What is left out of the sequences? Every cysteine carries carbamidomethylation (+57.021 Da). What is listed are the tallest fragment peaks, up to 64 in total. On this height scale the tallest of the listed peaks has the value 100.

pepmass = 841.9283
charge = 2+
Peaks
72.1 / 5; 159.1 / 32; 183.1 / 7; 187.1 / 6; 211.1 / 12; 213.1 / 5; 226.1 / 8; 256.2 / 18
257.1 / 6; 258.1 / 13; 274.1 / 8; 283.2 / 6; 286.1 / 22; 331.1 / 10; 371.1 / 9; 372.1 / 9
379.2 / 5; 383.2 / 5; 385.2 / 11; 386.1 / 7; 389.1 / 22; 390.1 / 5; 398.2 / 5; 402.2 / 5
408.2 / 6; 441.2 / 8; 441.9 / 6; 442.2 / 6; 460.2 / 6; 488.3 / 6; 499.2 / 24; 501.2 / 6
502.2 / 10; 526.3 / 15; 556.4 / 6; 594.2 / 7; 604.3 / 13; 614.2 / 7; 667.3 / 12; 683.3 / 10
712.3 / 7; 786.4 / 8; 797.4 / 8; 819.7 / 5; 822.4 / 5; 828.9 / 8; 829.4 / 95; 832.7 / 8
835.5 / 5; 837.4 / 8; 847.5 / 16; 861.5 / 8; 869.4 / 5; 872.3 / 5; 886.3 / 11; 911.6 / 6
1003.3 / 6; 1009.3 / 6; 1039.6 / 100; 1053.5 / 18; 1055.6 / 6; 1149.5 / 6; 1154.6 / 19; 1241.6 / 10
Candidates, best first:
* AAIGQLVQEEDSIPGR [unlikely]
Measured neutral mass: 1681.842 Da
Assigned peaks: 1039.6 -> b10, 1154.6 -> b11, 256.2 -> b3, 526.3 -> a6, 1241.6 -> b12, 441.2 -> b5, 72.1 -> immonium V

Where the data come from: Derived from Mus musculus. Conditions of this sample: run type: fraction series; strain: ICR; material: osteoclast conditioned medium; treatment: RANKL and M-CSF (osteoclast differentiation); dose: 100 ng/mL RANKL, 100 ng/mL M-CSF; medium: alpha-MEM with 10% fetal bovine serum; extract: heparin 600 mM NaCl eluate, hydrophobic interaction fraction 21; method: in-gel trypsin digest, nano-ESI-TOF MS (QSTAR). Peptides were produced with trypsin as the protease. Expect fragment mass errors of up to 0.5 m/z.